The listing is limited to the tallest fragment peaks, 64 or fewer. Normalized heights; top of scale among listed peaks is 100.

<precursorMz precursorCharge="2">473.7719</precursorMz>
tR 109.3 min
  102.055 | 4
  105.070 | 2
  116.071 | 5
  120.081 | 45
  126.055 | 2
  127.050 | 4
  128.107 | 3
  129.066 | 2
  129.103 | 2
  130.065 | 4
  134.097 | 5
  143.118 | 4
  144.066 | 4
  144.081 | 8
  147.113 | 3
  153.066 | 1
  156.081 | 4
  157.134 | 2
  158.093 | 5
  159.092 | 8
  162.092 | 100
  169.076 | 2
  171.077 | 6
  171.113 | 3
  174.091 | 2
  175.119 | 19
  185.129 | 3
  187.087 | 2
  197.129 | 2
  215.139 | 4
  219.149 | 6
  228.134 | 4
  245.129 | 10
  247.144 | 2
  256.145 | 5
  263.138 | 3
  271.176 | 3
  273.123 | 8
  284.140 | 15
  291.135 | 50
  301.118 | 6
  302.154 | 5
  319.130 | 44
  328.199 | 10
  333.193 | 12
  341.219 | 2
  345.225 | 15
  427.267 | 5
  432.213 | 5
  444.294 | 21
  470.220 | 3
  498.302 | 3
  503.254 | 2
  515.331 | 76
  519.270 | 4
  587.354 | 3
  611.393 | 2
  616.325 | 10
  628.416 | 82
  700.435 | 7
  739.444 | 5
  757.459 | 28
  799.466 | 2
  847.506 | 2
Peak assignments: 175.119 is y1; 345.225 is y3; 444.294 is y4; 515.331 is y5; 628.416 is y6; 757.459 is y7; 319.130 is b2; 432.213 is b3; 503.254 is b4; 158.093 is y1-17; 271.176 is y2-17; 328.199 is y3-17; 427.267 is y4-17; 498.302 is y5-17; 611.393 is y6-17; 739.444 is y7-18; 301.118 is b2-18; 162.092 is a1; 291.135 is a2; 143.118 is internal-AV-28; 157.134 is internal-IA-28; 171.113 is internal-AV; 185.129 is internal-IA; 228.134 is internal-AVG; 341.219 is internal-IAVG; 102.055 is imm(E); 120.081 is imm(F)
Top hit: (ac)-FEIAVGLR (probable, 85%)
Modifications: acetylation on the N-terminus | Precursor mass error: +0.9 ppm | Intensity explained: 76% | Bonds covered: 6 of 7 | Organism: Bombyx mori | Observed mass: 945.529 Da | Order taken from the database: G6-L7

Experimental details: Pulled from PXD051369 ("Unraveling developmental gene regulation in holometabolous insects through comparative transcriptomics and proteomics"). The material is from Bombyx mori. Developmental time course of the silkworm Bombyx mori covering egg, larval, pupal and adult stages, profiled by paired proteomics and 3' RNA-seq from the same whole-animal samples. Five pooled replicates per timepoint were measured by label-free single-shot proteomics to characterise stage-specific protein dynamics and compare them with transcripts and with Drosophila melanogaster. Sample conditions: material: whole animal; time: pupa, day 3 post-pupation; stage: pupa. The digesting enzyme was trypsin. The instrument in this experiment was Orbitrap Exploris 480; ions were fragmented by HCD.